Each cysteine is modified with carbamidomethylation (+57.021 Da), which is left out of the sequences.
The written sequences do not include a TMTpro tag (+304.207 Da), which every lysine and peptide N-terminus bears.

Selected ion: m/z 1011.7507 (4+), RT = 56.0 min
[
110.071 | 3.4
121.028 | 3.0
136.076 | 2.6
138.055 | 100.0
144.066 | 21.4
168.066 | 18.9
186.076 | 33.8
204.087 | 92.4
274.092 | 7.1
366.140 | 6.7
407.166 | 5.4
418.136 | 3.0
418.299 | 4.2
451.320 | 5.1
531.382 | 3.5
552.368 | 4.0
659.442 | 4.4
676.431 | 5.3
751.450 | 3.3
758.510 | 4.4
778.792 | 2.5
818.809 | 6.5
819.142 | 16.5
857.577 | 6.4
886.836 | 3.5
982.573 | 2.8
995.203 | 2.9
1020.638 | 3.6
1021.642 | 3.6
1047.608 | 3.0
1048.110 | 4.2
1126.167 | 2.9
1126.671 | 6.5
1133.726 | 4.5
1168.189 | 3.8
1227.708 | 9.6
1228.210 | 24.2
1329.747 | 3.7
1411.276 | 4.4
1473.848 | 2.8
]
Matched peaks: none
Best candidate: unknown
Measured neutral mass: 4042.974 Da

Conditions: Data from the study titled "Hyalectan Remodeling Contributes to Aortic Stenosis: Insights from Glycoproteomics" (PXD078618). This sample is of Homo sapiens origin. Glycoproteomic profiling of human aortic valve leaflets to study extracellular matrix and proteoglycan (hyalectan) remodeling in calcific aortic valve disease. Control valves from transplant donors were compared with noncalcified and calcified regions of diseased valves, multiplexed by TMTpro labelling with a pooled reference channel. Experimental condition: material: aortic valve leaflet; extract: guanidine HCl extract, glycopeptide enriched (HILIC-Z); multiplexed groups: control valve, noncalcified and calcified regions of diseased valve, pooled reference. Digestion protease: trypsin. Fragmentation was carried out by HCD, with Orbitrap Ascend as the instrument.